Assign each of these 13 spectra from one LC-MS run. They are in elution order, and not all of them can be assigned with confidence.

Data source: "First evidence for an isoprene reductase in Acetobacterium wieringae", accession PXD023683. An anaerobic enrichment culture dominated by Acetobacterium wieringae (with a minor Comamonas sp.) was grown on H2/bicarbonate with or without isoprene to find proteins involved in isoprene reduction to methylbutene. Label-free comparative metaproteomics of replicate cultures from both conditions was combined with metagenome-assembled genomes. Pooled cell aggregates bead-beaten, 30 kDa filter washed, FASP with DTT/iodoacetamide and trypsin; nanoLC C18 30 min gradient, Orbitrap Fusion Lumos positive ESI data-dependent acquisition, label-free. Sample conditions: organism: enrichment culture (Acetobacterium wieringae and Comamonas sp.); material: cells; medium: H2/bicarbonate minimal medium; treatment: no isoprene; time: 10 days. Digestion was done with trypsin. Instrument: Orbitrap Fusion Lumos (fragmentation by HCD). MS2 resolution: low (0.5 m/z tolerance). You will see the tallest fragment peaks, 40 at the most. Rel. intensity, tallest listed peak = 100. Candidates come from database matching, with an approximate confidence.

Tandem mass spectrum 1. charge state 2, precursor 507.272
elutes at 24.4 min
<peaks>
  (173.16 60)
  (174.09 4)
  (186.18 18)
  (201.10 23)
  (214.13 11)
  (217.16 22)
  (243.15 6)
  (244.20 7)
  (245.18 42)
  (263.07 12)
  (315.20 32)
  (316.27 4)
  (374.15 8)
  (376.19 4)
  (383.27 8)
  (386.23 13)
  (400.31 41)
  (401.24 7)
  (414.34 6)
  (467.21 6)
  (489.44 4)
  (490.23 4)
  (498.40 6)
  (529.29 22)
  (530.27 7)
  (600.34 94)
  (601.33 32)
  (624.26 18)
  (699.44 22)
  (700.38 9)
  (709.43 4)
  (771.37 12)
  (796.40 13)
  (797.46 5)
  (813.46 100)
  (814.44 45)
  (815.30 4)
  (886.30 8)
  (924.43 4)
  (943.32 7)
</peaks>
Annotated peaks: y(4) at 400.31, y(5) at 529.29, y(6) at 600.34, y(7) at 699.44, y(8) at 813.46, b(2) at 201.10, b(3) at 315.20, b(4) at 414.34, y(2)-H2O at 214.13, y(4)-NH3 at 383.27, y(8)-NH3 at 796.40, b(5)-H2O at 467.21, a(2) at 173.16, a(4) at 386.23, prec-H2O^2 at 498.40, y(4) isotope at 401.24, y(5) isotope at 530.27, y(6) isotope at 601.33, y(7) isotope at 700.38, y(8)-NH3 isotope at 797.46, y(8) isotope at 814.44
Likeliest peptide: TVNVAEPAGR
Confidence: 0.99
Formula: C42H72N14O15

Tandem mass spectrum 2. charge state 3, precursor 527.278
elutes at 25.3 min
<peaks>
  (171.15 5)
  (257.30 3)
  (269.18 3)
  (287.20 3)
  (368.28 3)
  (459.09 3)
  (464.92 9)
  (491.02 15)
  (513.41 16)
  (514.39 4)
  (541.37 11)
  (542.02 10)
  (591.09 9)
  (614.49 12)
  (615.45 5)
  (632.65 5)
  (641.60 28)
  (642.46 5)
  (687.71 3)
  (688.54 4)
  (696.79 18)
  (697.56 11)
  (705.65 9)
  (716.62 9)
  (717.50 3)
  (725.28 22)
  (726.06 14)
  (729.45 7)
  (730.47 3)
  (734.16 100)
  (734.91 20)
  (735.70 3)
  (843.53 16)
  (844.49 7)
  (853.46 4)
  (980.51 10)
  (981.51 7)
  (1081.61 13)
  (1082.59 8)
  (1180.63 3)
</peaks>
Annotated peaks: y(4) at 513.41, y(4)^2 at 257.30, y(5) at 614.49, y(6) at 729.45, y(7) at 843.53, y(8) at 980.51, y(8)^2 at 491.02, y(9) at 1081.61, y(9)^2 at 541.37, y(10) at 1180.63, y(10)^2 at 591.09, y(11)^2 at 641.60, y(12)^2 at 705.65, y(13)^2 at 734.16, b(2) at 171.15, y(12)-H2O^3 or y(12)-NH3^3 at 464.92, y(4) isotope at 514.39, y(5) isotope at 615.45, y(6) isotope at 730.47, y(7) isotope at 844.49, y(8) isotope at 981.51, y(9) isotope at 1082.59
Likeliest peptide: IGQTVTHNDTPQIR
Confidence: 0.99
Formula: C66H110N22O23

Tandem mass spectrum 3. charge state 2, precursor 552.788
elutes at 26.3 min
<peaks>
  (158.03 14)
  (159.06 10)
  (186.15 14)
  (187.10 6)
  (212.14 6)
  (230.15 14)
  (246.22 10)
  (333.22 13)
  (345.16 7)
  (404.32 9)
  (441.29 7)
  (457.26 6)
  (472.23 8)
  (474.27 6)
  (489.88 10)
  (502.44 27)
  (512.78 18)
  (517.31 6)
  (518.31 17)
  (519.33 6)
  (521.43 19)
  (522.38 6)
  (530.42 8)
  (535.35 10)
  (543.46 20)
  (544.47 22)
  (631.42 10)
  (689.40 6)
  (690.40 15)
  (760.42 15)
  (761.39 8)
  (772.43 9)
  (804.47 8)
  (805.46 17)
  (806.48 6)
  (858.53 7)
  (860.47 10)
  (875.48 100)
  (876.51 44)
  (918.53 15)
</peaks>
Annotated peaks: y(2) at 333.22, y(3) at 404.32, y(4) at 518.31, y(5) at 631.42, y(6) at 760.42, y(7) at 875.48, y(8)^2 at 502.44, b(2) at 230.15, b(3) at 345.16, b(4) at 474.27, b(7) at 772.43, y(7)-NH3 at 858.53, b(2)-H2O at 212.14, b(4)-NH3 at 457.26, y(4) isotope at 519.33, y(6) isotope at 761.39, y(7) isotope at 876.51
Likeliest peptide: TKDEINAWK
Confidence: 0.99
Formula: C49H77N13O16

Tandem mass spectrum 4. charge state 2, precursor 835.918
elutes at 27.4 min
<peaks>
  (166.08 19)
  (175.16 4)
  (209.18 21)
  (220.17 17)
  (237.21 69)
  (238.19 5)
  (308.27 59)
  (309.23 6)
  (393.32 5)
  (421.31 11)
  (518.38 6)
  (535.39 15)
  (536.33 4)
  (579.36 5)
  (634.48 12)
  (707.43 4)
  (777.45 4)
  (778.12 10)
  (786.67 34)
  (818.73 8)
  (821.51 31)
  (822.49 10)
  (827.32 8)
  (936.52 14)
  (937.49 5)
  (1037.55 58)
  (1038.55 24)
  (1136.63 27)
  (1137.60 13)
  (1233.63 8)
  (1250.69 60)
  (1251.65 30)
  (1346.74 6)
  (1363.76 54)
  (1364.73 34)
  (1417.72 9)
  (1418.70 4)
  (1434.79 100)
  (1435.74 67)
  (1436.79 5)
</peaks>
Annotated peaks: y(1) at 175.16, y(5) at 579.36, y(6) at 707.43, y(7) at 821.51, y(8) at 936.52, y(9) at 1037.55, y(10) at 1136.63, y(11) at 1250.69, y(12) at 1363.76, y(13) at 1434.79, y(14)^2 at 786.67, b(2) at 237.21, b(3) at 308.27, b(4) at 421.31, b(5) at 535.39, b(6) at 634.48, y(11)-NH3 at 1233.63, y(12)-NH3 at 1346.74, y(13)-NH3 at 1417.72, y(14)-H2O^2 at 777.45, b(2)-NH3 at 220.17, b(5)-NH3 at 518.38, a(2) at 209.18, a(4) at 393.32, prec-H2O^2 at 827.32, b(5) isotope at 536.33, y(7) isotope at 822.49, y(8) isotope at 937.49, y(9) isotope at 1038.55, y(10) isotope at 1137.60, y(11) isotope at 1251.65, y(12) isotope at 1364.73, y(13)-NH3 isotope at 1418.70, y(13) isotope at 1435.74
Likeliest peptide: VHALNVTDNQSSVMR
Confidence: 0.99
Formula: C68H115N23O24S

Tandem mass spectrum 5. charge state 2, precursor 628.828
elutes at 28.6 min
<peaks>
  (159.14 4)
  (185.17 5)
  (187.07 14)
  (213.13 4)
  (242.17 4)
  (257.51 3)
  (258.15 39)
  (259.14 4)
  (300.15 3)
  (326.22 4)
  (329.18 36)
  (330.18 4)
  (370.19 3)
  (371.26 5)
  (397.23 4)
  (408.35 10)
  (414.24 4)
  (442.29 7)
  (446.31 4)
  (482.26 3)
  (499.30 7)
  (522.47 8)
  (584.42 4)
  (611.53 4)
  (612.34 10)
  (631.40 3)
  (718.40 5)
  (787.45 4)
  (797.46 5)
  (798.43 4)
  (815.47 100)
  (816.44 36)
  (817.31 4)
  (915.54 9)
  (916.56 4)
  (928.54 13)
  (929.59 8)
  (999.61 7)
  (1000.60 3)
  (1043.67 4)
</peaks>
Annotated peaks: y(4) at 446.31, y(6) at 631.40, y(7) at 718.40, y(8) at 815.47, y(8)^2 at 408.35, y(9) at 928.54, y(10) at 999.61, b(2) at 187.07, b(3) at 258.15, b(4) at 329.18, b(5) at 442.29, y(3)-NH3 at 300.15, y(8)-H2O at 797.46, a(2) at 159.14, a(5) at 414.24, y(8) isotope at 816.44, y(9) isotope at 929.59, y(10) isotope at 1000.60
Likeliest peptide: DAAALPSGQELGK
Confidence: 0.99
Formula: C53H89N15O20

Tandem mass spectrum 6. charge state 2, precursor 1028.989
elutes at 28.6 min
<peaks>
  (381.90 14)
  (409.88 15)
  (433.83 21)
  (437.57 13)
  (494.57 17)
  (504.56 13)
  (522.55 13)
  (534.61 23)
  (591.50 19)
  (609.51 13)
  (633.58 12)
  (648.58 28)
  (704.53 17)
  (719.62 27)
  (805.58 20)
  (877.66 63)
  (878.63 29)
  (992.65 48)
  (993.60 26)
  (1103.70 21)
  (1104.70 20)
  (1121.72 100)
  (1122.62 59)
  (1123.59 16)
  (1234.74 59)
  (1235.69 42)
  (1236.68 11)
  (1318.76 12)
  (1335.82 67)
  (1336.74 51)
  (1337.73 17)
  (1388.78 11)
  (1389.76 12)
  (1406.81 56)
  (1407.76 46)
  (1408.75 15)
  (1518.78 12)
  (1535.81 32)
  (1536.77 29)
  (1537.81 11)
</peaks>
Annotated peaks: y(5) at 534.61, y(6) at 648.58, y(7) at 719.62, y(9) at 877.66, y(10) at 992.65, y(11) at 1121.72, y(12) at 1234.74, y(13) at 1335.82, y(14) at 1406.81, y(15) at 1535.81, b(5) at 522.55, y(11)-H2O at 1103.70, y(13)-NH3 at 1318.76, y(14)-H2O at 1388.78, y(14)-NH3 at 1389.76, y(15)-NH3 at 1518.78, b(5)-H2O at 504.56, b(6)-H2O at 633.58, b(7)-H2O at 704.53, b(8)-H2O at 805.58, y(10) isotope at 993.60, y(11) isotope at 1122.62, y(12) isotope at 1235.69, y(13) isotope at 1336.74, y(14) isotope at 1407.76, y(15) isotope at 1536.77
Likeliest peptide: LTSGYEATIEDGTANTNTAK
Confidence: 0.99
Formula: C85H137N23O36

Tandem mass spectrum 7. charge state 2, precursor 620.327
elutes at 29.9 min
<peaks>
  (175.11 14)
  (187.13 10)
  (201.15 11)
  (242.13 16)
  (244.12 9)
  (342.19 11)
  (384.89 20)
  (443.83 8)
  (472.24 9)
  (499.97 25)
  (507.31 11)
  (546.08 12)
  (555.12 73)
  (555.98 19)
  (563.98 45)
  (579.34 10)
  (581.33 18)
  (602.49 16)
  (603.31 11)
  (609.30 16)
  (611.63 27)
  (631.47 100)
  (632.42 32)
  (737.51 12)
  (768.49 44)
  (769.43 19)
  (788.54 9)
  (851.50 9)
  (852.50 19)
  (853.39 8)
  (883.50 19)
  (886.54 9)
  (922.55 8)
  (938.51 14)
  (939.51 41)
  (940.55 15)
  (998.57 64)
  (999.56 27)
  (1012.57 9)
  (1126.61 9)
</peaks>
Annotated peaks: y(1) at 175.11, y(5) at 631.47, y(6) at 768.49, y(6)^2 at 384.89, y(7) at 883.50, y(8) at 998.57, y(8)^2 at 499.97, y(9) at 1126.61, y(9)^2 at 563.98, b(2) at 242.13, b(4) at 472.24, b(5) at 609.30, a(5) at 581.33, prec-H2O^2 at 611.63, y(5) isotope at 632.42, y(6) isotope at 769.43, y(8) isotope at 999.56
Likeliest peptide: IQDDHPFVIR
Confidence: 0.99
Formula: C56H86N16O16

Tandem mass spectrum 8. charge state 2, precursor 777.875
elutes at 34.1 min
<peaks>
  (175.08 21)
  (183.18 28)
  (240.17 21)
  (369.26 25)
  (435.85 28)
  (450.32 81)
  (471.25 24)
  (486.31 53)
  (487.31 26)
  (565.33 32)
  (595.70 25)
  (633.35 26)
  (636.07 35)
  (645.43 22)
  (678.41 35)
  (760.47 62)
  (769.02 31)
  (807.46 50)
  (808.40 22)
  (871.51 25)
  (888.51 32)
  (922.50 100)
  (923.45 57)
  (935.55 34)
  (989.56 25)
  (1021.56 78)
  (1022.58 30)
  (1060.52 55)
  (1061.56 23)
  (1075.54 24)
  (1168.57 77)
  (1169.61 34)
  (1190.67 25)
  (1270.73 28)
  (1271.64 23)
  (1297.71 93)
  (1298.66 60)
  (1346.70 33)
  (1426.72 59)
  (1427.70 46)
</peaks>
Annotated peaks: y(1) at 175.08, y(4) at 450.32, y(5) at 565.33, y(6) at 678.41, y(7) at 807.46, y(8) at 922.50, y(9) at 1021.56, y(10) at 1168.57, y(11) at 1297.71, y(12) at 1426.72, b(5) at 633.35, b(2)-H2O at 240.17, b(3)-H2O at 369.26, prec-H2O^2 at 769.02, y(7) isotope at 808.40, y(8) isotope at 923.45, y(9) isotope at 1022.58, y(10) isotope at 1169.61, y(11) isotope at 1298.66, y(12) isotope at 1427.70
Likeliest peptide: KEEFVDEIDGFAR
Confidence: 0.99
Formula: C69H103N17O24

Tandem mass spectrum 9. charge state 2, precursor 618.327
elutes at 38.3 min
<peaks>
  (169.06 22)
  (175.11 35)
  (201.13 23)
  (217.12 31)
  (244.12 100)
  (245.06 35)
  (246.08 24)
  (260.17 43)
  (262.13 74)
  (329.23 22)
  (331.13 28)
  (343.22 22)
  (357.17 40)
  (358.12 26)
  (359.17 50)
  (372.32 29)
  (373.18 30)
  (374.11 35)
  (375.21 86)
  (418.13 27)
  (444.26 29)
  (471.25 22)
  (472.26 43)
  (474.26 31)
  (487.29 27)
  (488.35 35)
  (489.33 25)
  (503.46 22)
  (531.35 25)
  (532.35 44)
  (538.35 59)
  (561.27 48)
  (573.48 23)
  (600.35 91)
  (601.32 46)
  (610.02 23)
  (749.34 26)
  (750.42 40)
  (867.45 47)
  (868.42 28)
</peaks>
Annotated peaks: y(1) at 175.11, y(2) at 262.13, y(4) at 488.35, b(2) at 260.17, b(3)-H2O at 357.17, b(4)-NH3 at 471.25, b(3) or y(3) at 375.21
Likeliest peptide: MQDLLM(ox)ILSR
Confidence: 0.85
Close rivals: M(ox)QDLLMILSR, probability 0.15
Formula: C52H94N14O16S2

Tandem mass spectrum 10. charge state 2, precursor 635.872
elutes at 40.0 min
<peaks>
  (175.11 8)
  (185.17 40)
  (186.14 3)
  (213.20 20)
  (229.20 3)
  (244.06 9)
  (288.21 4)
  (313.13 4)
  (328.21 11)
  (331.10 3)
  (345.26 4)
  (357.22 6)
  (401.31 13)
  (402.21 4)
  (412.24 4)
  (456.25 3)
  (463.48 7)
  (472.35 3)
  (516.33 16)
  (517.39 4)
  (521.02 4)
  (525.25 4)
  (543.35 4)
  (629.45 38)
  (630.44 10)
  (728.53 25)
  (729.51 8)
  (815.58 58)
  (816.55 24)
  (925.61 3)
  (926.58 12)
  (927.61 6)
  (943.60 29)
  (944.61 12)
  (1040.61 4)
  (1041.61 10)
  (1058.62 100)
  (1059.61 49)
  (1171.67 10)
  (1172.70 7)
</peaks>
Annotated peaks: y(1) at 175.11, y(2) at 288.21, y(3) at 401.31, y(4) at 516.33, y(5) at 629.45, y(6) at 728.53, y(7) at 815.58, y(8) at 943.60, y(8)^2 at 472.35, y(9) at 1058.62, y(10) at 1171.67, b(2) at 213.20, b(3) at 328.21, b(4) at 456.25, b(5) at 543.35, y(8)-H2O at 925.61, y(8)-NH3 at 926.58, y(8)-H2O^2 at 463.48, y(9)-H2O at 1040.61, y(9)-NH3 at 1041.61, y(9)-H2O^2 at 521.02, b(5)-H2O at 525.25, a(2) at 185.17, y(3) isotope at 402.21, y(4) isotope at 517.39, y(5) isotope at 630.44, y(6) isotope at 729.51, y(7) isotope at 816.55, y(8)-NH3 isotope at 927.61, y(8) isotope at 944.61, y(9) isotope at 1059.61, y(10) isotope at 1172.70
Likeliest peptide: VLDQSVLDILR
Confidence: 0.99
Formula: C56H99N15O18

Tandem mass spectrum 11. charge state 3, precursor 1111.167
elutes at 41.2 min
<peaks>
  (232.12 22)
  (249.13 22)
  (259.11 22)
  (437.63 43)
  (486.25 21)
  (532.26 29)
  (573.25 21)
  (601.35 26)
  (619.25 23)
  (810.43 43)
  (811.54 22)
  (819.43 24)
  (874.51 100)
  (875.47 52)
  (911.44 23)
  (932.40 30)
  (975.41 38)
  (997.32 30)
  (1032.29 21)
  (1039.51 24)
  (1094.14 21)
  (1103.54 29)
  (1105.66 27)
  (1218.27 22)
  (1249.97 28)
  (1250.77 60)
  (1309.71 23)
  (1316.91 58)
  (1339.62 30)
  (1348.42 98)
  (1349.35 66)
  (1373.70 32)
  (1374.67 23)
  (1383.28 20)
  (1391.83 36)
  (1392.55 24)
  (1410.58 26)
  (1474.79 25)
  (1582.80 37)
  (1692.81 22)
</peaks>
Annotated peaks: y(2) at 232.12, y(5) at 573.25, y(8) at 874.51, y(8)^2 at 437.63, y(9) at 975.41, y(10) at 1103.54, y(14) at 1373.70, y(15) at 1474.79, y(17) at 1692.81, y(21)^2 at 1032.29, y(25)^2 at 1249.97, y(27)^2 at 1348.42, y(28)^2 at 1391.83, b(2)-H2O at 259.11, b(5)-H2O at 532.26, b(6)-H2O at 619.25, a(2) at 249.13, y(8) isotope at 875.47, y(14) isotope at 1374.67
Likeliest peptide: EFGDTSPVGMTFGELASMTGGGVQTPGFM(ox)GHGR
Confidence: 0.90
Formula: C142H215N39O48S3

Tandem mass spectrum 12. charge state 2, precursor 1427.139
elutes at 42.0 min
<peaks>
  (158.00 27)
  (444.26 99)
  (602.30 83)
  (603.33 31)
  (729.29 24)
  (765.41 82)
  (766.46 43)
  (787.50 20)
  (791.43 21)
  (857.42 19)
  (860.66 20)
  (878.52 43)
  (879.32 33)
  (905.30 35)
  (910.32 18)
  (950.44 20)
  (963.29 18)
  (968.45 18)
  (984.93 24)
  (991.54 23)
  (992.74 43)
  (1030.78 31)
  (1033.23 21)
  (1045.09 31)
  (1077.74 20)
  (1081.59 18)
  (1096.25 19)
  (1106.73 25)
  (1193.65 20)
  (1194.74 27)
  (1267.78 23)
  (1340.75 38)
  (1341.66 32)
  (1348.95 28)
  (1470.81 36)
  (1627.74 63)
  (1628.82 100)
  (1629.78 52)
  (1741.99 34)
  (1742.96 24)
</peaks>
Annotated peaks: y(4) at 444.26, y(6) at 602.30, y(7) at 765.41, y(8) at 878.52, y(9) at 991.54, y(10) at 1106.73, y(11) at 1193.65, y(12) at 1340.75, y(15) at 1627.74, y(20)^2 at 1045.09, y(24)^2 at 1267.78, y(6) isotope at 603.33, y(7) isotope at 766.46, y(12) isotope at 1341.66
Likeliest peptide: TSMSDGWGGSM(ox)IGTEFSDILYGTPTAR
Confidence: 0.75
Close rivals: TSM(ox)SDGWGGSMIGTEFSDILYGTPTAR, probability 0.15

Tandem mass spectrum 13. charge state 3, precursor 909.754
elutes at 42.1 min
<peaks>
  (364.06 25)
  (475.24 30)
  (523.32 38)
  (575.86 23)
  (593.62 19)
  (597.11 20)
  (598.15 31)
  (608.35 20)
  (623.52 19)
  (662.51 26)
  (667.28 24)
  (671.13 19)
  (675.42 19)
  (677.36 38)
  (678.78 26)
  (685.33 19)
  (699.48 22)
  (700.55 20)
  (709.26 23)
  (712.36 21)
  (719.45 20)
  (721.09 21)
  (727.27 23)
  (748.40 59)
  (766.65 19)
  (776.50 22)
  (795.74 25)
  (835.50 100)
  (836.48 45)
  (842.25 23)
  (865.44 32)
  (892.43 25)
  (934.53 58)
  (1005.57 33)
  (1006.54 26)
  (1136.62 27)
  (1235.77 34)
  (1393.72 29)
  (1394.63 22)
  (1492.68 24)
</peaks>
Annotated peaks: y(6) at 677.36, y(7) at 748.40, y(8) at 835.50, y(9) at 934.53, y(10) at 1005.57, y(11) at 1136.62, y(12) at 1235.77, b(5) at 598.15, b(6) at 727.27, b(12) at 1393.72, b(13) at 1492.68, b(6)-H2O at 709.26, b(3) or b(6)^2 at 364.06, y(8) isotope at 836.48, y(10) isotope at 1006.54, b(12) isotope at 1394.63
Likeliest peptide: TFDFSEPYFDSGVVMAVSASNDTIK
Confidence: 0.90
Formula: C122H179N27O42S